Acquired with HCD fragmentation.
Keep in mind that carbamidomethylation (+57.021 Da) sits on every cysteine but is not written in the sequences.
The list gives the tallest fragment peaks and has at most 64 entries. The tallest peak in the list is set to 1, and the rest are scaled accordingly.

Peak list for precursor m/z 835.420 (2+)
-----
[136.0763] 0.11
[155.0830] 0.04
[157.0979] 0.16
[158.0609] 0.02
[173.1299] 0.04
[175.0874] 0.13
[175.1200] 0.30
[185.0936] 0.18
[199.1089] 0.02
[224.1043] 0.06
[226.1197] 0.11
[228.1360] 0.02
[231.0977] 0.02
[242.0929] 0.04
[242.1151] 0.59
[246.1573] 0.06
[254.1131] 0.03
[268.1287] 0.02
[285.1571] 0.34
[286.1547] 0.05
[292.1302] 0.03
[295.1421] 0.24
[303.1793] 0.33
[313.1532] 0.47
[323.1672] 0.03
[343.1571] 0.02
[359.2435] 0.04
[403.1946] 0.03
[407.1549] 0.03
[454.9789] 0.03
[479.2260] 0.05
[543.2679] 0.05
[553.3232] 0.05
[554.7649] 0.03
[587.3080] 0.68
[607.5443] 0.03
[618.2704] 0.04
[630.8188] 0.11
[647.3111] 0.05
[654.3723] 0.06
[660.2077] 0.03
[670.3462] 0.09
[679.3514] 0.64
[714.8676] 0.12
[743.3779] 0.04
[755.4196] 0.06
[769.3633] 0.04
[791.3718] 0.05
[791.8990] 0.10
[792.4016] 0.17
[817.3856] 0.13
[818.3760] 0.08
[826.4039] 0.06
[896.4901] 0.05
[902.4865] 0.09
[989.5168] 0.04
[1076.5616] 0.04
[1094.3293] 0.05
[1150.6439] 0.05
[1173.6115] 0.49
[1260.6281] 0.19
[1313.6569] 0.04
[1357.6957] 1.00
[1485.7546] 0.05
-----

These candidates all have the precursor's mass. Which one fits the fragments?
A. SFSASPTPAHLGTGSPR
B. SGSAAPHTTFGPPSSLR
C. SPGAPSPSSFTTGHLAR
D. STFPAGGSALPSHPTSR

The peptide is SPGAPSPSSFTTGHLAR (C). How many b and y ions match? 2 for A, 3 for B, 22 for C and 2 for D.

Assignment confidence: 0.99
What each peak is: 155.08 (int(PG)) | 157.10 (a2) | 175.12 (y1) | 185.09 (b2) | 224.10 (b3-H2O) | 226.12 (int(PGA)) | 242.12 (b3) | 246.16 (y2) | 285.16 (a4) | 295.14 (b4-H2O) | 313.15 (b4) | 359.24 (y3) | 479.23 (b6-H2O) | 553.32 (y5) | 587.31 (y11^2) | 630.82 (y12^2) | 654.37 (y6) | 670.35 (y13-H2O^2) | 679.35 (y13^2) | 714.87 (y14^2) | 743.38 (y15^2) | 755.42 (y7) | 791.90 (y16^2) | 792.40 (y16^2 M+1) | 902.49 (y8) | 989.52 (y9) | 1076.56 (y10) | 1173.61 (y11) | 1260.63 (y12) | 1357.70 (y13) | 1485.75 (y15)